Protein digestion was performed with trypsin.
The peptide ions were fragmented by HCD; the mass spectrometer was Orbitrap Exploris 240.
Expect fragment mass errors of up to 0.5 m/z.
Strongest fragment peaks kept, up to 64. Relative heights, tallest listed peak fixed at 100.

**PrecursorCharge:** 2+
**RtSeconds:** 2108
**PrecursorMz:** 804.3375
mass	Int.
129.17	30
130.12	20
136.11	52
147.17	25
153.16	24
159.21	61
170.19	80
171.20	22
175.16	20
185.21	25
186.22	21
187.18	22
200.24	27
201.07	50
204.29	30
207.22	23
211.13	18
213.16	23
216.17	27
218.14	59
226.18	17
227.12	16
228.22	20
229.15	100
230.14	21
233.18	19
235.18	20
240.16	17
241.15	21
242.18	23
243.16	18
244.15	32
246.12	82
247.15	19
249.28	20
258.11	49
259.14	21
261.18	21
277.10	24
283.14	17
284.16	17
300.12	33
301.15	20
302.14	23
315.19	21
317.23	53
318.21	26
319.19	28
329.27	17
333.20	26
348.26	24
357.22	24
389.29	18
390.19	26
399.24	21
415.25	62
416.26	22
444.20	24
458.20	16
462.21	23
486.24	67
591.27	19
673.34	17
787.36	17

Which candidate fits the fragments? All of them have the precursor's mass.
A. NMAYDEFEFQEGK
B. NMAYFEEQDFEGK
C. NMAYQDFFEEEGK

The answer is C. Matched b and y ions stand at 5 for A, 5 for B and 7 for C.

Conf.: secure
Matched peaks: 129.17 = y1-H2O, 136.11 = Imm-Y, 147.17 = y1, 187.18 = y2-NH3, 204.29 = y2, 218.14 = a2, 228.22 = b2-H2O, 229.15 = b2-NH3, 246.12 = b2, 300.12 = b3-NH3, 315.19 = y3-H2O, 317.23 = b3, 333.20 = y3, 462.21 = b4-H2O or y4, 591.27 = y5 or b5-NH3